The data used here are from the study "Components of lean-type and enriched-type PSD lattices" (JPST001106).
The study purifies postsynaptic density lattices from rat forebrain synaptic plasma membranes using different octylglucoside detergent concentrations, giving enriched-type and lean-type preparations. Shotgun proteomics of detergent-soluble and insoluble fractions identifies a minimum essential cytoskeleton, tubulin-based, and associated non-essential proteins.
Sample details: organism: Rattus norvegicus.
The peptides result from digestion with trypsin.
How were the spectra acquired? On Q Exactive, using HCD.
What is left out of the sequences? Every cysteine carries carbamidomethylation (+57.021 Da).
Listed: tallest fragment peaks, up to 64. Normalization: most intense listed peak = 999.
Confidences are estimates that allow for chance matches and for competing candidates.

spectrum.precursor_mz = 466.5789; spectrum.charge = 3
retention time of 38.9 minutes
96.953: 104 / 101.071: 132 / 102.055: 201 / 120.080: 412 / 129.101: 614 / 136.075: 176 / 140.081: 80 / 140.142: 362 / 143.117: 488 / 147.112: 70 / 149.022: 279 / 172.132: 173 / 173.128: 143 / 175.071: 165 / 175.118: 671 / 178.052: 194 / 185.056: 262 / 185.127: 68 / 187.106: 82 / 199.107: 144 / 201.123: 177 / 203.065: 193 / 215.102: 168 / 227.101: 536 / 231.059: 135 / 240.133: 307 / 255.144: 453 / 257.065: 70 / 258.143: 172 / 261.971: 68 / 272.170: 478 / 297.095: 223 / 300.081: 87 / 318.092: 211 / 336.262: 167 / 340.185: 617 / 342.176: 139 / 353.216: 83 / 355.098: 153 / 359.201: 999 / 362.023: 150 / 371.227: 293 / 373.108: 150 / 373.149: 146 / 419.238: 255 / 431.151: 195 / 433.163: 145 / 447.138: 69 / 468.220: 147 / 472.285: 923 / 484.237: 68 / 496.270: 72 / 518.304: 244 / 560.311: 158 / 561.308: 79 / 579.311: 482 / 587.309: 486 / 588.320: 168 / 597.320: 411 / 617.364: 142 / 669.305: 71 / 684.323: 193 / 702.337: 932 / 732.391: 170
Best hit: EKPELVDDLSPR
Reliability: near certain
Lower-ranked matches: none
Modifications: none; Molecular formula: C60H100N16O22; Calculated mass: 1396.7198 Da; Precursor error: -3.5 ppm; Explained intensity: 56%; Backbone bonds with an ion: 9 of 11; Observed mass: 1396.715 Da
Marked peaks:
| m/z | ion |
|---|---|
| 102.055 | a1 |
| 173.128 | LS-CO internal |
| 175.118 | y1 |
| 187.106 | VD-CO internal |
| 199.107 | PE-CO internal |
| 201.123 | LS internal |
| 203.065 | DD-CO internal |
| 215.102 | VD internal |
| 227.101 | PE internal |
| 231.059 | DD internal |
| 240.133 | b2-H2O |
| 255.144 | y2-NH3 |
| 258.143 | b2 |
| 272.170 | y2 |
| 340.185 | b6-NH3++ |
| 342.176 | y3-NH3 |
| 359.201 | y3 |
| 472.285 | y4 |
| 484.237 | b4 |
| 579.311 | b5-H2O |
| 587.309 | y5 |
| 597.320 | b5 |
| 669.305 | PELVDD internal |
| 684.323 | y6-H2O |
| 702.337 | y6 |